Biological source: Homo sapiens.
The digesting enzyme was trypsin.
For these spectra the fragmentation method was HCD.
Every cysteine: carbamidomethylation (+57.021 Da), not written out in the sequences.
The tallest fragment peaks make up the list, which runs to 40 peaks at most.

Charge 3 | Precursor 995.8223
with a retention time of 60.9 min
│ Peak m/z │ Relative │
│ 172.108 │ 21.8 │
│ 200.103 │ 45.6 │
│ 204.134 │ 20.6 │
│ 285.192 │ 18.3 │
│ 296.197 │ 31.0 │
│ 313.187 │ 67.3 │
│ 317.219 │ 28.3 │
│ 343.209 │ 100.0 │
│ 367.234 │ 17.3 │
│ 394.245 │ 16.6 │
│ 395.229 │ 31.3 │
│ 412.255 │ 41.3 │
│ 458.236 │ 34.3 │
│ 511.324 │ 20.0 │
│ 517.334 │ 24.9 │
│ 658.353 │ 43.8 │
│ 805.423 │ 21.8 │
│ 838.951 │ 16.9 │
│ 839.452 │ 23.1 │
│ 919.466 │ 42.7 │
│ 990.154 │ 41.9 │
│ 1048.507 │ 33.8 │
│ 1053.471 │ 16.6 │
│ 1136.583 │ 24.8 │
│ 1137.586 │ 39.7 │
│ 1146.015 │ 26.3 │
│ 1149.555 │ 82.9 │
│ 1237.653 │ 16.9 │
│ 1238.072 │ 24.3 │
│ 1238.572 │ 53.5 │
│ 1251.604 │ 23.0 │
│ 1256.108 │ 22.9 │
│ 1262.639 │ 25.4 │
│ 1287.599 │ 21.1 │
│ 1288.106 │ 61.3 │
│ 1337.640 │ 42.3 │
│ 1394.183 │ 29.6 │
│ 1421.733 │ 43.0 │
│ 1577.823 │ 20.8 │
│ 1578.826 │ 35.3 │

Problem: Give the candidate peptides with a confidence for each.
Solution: QALVVGKPSPYM[Oxidation]FECITENFSIDPAR, 0.99

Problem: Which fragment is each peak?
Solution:
172.108: y(3)^2+
200.103: b(2)
285.192: a(3)
313.187: b(3)
343.209: y(3)
394.245: b(4)-H2O
395.229: b(4)-NH3
412.255: b(4)
458.236: y(4)
511.324: b(5)
658.353: y(6)
805.423: y(7)
919.466: y(8)
990.154: prec-NH3^3+
1048.507: y(9)
1053.471: y(17)^2+
1149.555: y(10)
1238.072: y(21)^2+
1238.572: y(21)^2+ isotope
1256.108: b(22)-NH3^2+
1262.639: y(11)
1287.599: y(22)^2+
1288.106: y(22)^2+ isotope